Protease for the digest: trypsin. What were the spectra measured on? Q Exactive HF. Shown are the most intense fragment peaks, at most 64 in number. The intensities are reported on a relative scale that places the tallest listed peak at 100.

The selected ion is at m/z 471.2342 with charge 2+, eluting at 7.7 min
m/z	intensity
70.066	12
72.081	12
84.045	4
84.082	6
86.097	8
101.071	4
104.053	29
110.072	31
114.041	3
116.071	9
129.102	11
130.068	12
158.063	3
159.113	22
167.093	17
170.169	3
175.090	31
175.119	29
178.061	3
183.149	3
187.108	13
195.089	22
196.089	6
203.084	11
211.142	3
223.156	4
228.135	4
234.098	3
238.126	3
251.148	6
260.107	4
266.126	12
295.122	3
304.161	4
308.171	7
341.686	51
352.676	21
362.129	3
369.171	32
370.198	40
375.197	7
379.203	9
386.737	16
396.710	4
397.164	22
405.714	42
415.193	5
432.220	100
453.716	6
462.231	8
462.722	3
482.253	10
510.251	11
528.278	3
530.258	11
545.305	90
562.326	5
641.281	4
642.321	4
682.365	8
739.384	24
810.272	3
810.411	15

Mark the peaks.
{"432.220": "y4", "545.305": "y5", "341.686": "y6(2+)", "405.714": "y8(2+)", "370.198": "y7(2+)", "369.171": "a4", "110.072": "imm H", "175.090": "a2", "104.053": "imm M", "175.119": "y1", "739.384": "y7", "195.089": "internal GH", "397.164": "b4", "167.093": "internal GH-28", "266.126": "internal AGH", "203.084": "b2", "510.251": "b5", "482.253": "a5", "462.231": "precursor-18(2+)", "682.365": "y6", "86.097": "imm L/I", "308.171": "internal GHL", "375.197": "y3", "196.089": "internal GH 13C", "251.148": "internal HL", "415.193": "y4-17", "304.161": "y2", "260.107": "b3", "223.156": "internal HL-28", "396.710": "y8-18(2+)", "84.045": "imm E-18", "462.722": "precursor-17(2+)", "528.278": "y5-17"}

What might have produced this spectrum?
MAGHLGAER (0.99)